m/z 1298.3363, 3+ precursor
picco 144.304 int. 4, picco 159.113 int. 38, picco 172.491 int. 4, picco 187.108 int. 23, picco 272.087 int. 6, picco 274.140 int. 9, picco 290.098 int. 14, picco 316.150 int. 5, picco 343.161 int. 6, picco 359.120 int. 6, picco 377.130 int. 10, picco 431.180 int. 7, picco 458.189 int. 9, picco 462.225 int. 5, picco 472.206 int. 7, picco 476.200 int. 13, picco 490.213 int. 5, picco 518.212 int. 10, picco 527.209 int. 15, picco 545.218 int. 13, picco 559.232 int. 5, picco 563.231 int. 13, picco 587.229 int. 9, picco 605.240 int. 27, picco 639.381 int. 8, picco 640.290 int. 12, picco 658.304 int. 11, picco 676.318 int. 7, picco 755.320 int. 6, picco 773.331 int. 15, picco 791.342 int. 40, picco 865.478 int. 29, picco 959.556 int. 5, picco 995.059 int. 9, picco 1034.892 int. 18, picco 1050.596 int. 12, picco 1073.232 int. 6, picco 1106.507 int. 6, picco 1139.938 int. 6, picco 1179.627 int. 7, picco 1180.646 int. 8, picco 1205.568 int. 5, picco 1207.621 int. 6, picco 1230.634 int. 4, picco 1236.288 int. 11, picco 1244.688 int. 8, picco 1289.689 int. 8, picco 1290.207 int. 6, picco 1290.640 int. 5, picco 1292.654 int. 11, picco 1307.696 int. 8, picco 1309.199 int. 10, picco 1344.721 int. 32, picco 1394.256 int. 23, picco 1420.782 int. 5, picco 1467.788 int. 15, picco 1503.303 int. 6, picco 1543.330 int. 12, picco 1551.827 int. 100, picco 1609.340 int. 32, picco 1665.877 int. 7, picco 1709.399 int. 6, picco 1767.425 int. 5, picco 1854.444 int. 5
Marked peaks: y5 639.381, y7 +PE 865.478, y9 +GK 1050.596, y10 +E 1179.627, y11 +Q 1307.696, y12 +I 1420.782, y17^2+ 995.059, y22^2+ 1309.199, y23^2+ +A 1344.721, y24^2+ +V 1394.256, y25^2+ +F 1467.788, y26^2+ +A 1503.303, y27^2+ +P 1551.827, y28^2+ +D 1609.340, y29^2+ +L 1665.877, y30^2+ +S 1709.399, b2 +SV 187.108, b3 +S 274.140, b5 +SD 476.200, b6 +S 563.231, b7 +L 676.318, b8 +D 791.342, b11 +PAF 1106.507, b12 +V 1205.568, y11-H2O 1289.689, b4-H2O 343.161, b5-H2O 458.189, b6-H2O 545.218, b7-H2O 658.304, b8-H2O 773.331, a2 159.113, prec-NH3^3+ 1292.654, int(SSD-H2O) 272.087, int(SSD) 290.098, int(DSL) 316.150, int(SSDS) 377.130, int(DSLD) 431.180
Sequence: SVSSDSLDPAFVAEEQEIAKQQLIQEGKPEHLLEK - 99%
Precursor mass error: +3.3 ppm | Intensity explained: 72% | Backbone bonds with an ion: 18 of 34 | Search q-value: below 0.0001 | Protein match: Elongation factor Ts (tsf, B2UPX5) | Precursor neutral mass: 3891.987 Da

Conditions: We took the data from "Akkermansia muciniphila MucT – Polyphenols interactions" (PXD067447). organism=Akkermansia muciniphila ATCC BAA-835. Sample conditions: strain: MucT (ATCC BAA-835); material: cells; medium: basal medium; treatment: vehicle control; time: 21 h. Protease used: trypsin. Instrument = Orbitrap Exploris 480; fragmentation = HCD.